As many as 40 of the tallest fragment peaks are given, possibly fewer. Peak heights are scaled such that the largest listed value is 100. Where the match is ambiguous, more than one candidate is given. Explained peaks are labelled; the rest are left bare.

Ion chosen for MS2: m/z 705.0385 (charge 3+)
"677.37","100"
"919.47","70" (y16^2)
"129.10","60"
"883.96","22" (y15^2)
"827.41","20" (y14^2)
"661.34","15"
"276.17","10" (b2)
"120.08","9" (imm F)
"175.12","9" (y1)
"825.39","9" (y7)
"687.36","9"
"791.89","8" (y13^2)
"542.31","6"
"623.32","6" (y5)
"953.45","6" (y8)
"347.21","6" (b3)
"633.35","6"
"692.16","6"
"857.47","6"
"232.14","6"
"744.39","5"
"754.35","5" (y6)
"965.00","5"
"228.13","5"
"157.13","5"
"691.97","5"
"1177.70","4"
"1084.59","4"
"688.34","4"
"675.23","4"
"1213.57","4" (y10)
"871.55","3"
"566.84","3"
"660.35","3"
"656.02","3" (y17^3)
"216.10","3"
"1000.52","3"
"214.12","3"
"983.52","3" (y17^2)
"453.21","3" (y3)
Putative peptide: FKALAVRNPYQAMAVYDR, 99%
PTMs: none; Formula: C96H149N27O25S; Theoretical neutral mass: 2112.0939 Da; Precursor error: -0.1 ppm; Intensity explained: 41%; Backbone bonds with an ion: 12 of 17; Organism: Akkermansia muciniphila

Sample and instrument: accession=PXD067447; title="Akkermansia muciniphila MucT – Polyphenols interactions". The sample was prepared from Akkermansia muciniphila ATCC BAA-835. Sample conditions: strain: MucT (ATCC BAA-835); material: cells; medium: basal medium; treatment: vehicle control; time: 21 h. The protease here was trypsin. Note that the data were acquired on Orbitrap Exploris 480 with HCD fragmentation.